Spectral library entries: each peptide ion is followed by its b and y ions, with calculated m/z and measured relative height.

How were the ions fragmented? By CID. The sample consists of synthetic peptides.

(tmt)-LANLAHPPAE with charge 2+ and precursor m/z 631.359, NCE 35
mass 219.098, I 1, id y2
mass 316.150, I 11, id y3
mass 343.254, I 1, id b1
mass 413.203, I 100, id y4
mass 414.291, I 18, id b2
mass 425.261, I 9, id b6^2+
mass 473.787, I 5, id b7^2+
mass 528.334, I 2, id b3
mass 550.262, I 7, id y5
mass 557.832, I 11, id b9^2+
mass 641.418, I 5, id b4
mass 712.456, I 27, id b5
mass 848.426, I 5, id y8
mass 849.514, I 95, id b6
mass 919.463, I 1, id y9

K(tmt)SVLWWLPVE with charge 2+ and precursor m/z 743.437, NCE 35
mass 247.129, I 2, id y2
mass 344.182, I 4, id y3
mass 445.297, I 10, id b2
mass 515.308, I 16, id b6^2+
mass 544.366, I 16, id b3
mass 620.376, I 16, id b8^2+
mass 657.450, I 6, id b4
mass 669.910, I 100, id b9^2+
mass 829.424, I 2, id y6
mass 942.508, I 6, id y7
mass 1142.692, I 8, id b7

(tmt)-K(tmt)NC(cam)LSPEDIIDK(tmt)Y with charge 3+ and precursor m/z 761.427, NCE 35
mass 351.239, I 2, id b2^2+
mass 431.254, I 7, id b3^2+
mass 487.797, I 10, id b4^2+
mass 531.312, I 20, id b5^2+
mass 539.339, I 47, id y2
mass 579.839, I 1, id b6^2+
mass 587.428, I 4, id b1
mass 611.332, I 2, id y8^2+
mass 644.360, I 10, id b7^2+
mass 654.366, I 15, id y3
mass 701.471, I 29, id b2
mass 701.874, I 100, id b8^2+
mass 767.450, I 8, id y4
mass 791.405, I 2, id y11^2+
mass 814.958, I 5, id b10^2+
mass 861.502, I 1, id b3
mass 872.471, I 36, id b11^2+
mass 880.534, I 19, id y5
mass 974.586, I 4, id b4
mass 995.561, I 8, id y6
mass 1061.618, I 10, id b5
mass 1124.604, I 1, id y7
mass 1221.656, I 14, id y8
mass 1308.688, I 4, id y9

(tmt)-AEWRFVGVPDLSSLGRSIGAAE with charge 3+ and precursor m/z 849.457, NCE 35
mass 301.207, I 3, id b1
mass 386.719, I 7, id b4^2+
mass 430.250, I 15, id b2
mass 460.240, I 3, id y5
mass 509.787, I 2, id b6^2+
mass 524.275, I 2, id y11^2+
mass 538.298, I 11, id b7^2+
mass 587.832, I 17, id b8^2+
mass 616.329, I 3, id b3
mass 636.359, I 3, id b9^2+
mass 686.857, I 2, id y14^2+
mass 693.872, I 100, id b10^2+
mass 703.373, I 2, id y7
mass 736.391, I 1, id y15^2+
mass 750.414, I 13, id b11^2+
mass 760.395, I 11, id y8
mass 772.430, I 2, id b4
mass 793.930, I 11, id b12^2+
mass 814.436, I 2, id y17^2+
mass 873.479, I 7, id y9
mass 893.988, I 4, id b14^2+
mass 922.499, I 4, id b15^2+
mass 960.511, I 12, id y10
mass 966.021, I 1, id y19^2+
mass 1000.549, I 2, id b16^2+
mass 1018.567, I 2, id b6
mass 1044.065, I 2, id b17^2+
mass 1047.543, I 18, id y11
mass 1059.061, I 37, id y20^2+
mass 1075.589, I 5, id b7
mass 1100.607, I 4, id b18^2+
mass 1123.582, I 7, id y21^2+
mass 1129.118, I 2, id b19^2+
mass 1160.627, I 71, id y12
mass 1164.637, I 9, id b20^2+
mass 1174.657, I 17, id b8
mass 1200.155, I 5, id b21^2+
mass 1275.654, I 3, id y13
mass 1372.707, I 23, id y14
mass 1386.737, I 3, id b10
mass 1528.797, I 3, id y16
mass 1774.933, I 1, id y18

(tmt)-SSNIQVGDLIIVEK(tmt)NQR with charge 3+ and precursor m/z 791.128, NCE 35
mass 303.178, I 4, id y2
mass 317.202, I 6, id b1
mass 387.743, I 20, id y4^2+
mass 404.234, I 4, id b2
mass 417.220, I 10, id y3
mass 452.264, I 8, id y5^2+
mass 501.798, I 14, id y6^2+
mass 518.277, I 31, id b3
mass 558.340, I 27, id y7^2+
mass 614.882, I 18, id y8^2+
mass 631.361, I 35, id b4
mass 671.424, I 92, id y9^2+
mass 728.938, I 10, id y10^2+
mass 757.449, I 59, id y11^2+
mass 759.420, I 100, id b5
mass 774.478, I 20, id y4
mass 806.983, I 14, id y12^2+
mass 858.488, I 24, id b6
mass 871.012, I 14, id y13^2+
mass 903.521, I 27, id y5
mass 915.510, I 8, id b7
mass 927.554, I 14, id y14^2+
mass 978.083, I 33, id b14^2+
mass 984.576, I 8, id y15^2+
mass 1002.589, I 43, id y6
mass 1028.092, I 10, id y16^2+
mass 1030.537, I 94, id b8
mass 1035.104, I 8, id b15^2+
mass 1099.133, I 55, id b16^2+
mass 1115.673, I 41, id y7
mass 1143.621, I 27, id b9
mass 1228.757, I 16, id y8
mass 1256.705, I 12, id b10
mass 1341.842, I 6, id y9
mass 1369.789, I 8, id b11
mass 1456.869, I 2, id y10
mass 1468.857, I 2, id b12
mass 1513.890, I 8, id y11
mass 1597.900, I 2, id b13

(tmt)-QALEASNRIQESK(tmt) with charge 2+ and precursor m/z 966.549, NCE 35
mass 358.229, I 34, id b1
mass 376.276, I 22, id y1
mass 429.266, I 38, id b2
mass 463.308, I 68, id y2
mass 495.301, I 2, id y6^2+
mass 542.350, I 40, id b3
mass 550.307, I 4, id b8^2+
mass 552.322, I 1, id y7^2+
mass 592.350, I 16, id y3
mass 595.838, I 7, id y8^2+
mass 606.849, I 4, id b9^2+
mass 631.357, I 61, id y9^2+
mass 671.393, I 100, id b4
mass 695.878, I 8, id y10^2+
mass 720.409, I 29, id y4
mass 735.399, I 35, id b11^2+
mass 742.430, I 29, id b5
mass 752.420, I 10, id y11^2+
mass 778.915, I 14, id b12^2+
mass 787.939, I 60, id y12^2+
mass 829.462, I 19, id b6
mass 833.493, I 45, id y5
mass 943.505, I 33, id b7
mass 989.594, I 12, id y6
mass 1099.606, I 32, id b8
mass 1103.637, I 14, id y7
mass 1190.669, I 24, id y8
mass 1212.690, I 21, id b9
mass 1261.706, I 71, id y9
mass 1340.748, I 25, id b10
mass 1390.749, I 31, id y10
mass 1469.791, I 68, id b11
mass 1503.833, I 30, id y11
mass 1556.823, I 16, id b12
mass 1574.870, I 57, id y12